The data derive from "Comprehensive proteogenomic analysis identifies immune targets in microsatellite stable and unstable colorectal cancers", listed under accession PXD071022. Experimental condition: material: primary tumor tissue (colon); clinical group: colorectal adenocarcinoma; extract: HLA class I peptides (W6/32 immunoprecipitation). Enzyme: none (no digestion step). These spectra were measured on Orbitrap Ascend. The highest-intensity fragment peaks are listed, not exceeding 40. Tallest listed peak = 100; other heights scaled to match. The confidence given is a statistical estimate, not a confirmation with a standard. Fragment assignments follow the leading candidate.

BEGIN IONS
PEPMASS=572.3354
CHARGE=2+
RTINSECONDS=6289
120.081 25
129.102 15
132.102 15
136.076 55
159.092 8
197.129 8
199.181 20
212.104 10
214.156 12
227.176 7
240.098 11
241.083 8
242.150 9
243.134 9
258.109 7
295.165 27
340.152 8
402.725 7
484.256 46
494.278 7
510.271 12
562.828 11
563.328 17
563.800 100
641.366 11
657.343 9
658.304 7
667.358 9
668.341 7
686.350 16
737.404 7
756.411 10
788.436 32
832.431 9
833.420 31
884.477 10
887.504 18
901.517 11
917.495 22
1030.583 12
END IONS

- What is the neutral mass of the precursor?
  Using (m/z − 1.00728) × 2, the mass is 1142.656 Da.

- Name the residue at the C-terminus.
  L/I, that is, leucine or isoleucine.

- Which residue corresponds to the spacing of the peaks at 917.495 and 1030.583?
  The interval measures 113.088 and matches leucine or isoleucine (L/I), residue mass 113.084.

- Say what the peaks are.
  132.102: y1 +L
917.495: y7
1030.583: y8 +L
227.176: b2 +LL
737.404: b6
884.477: b7 +F
199.181: a2
563.328: precursor-H2O²⁺
120.081: Imm-F

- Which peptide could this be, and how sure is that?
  {"LLMEHIFKL": "90%"}

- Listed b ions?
  b2, b6 and b7.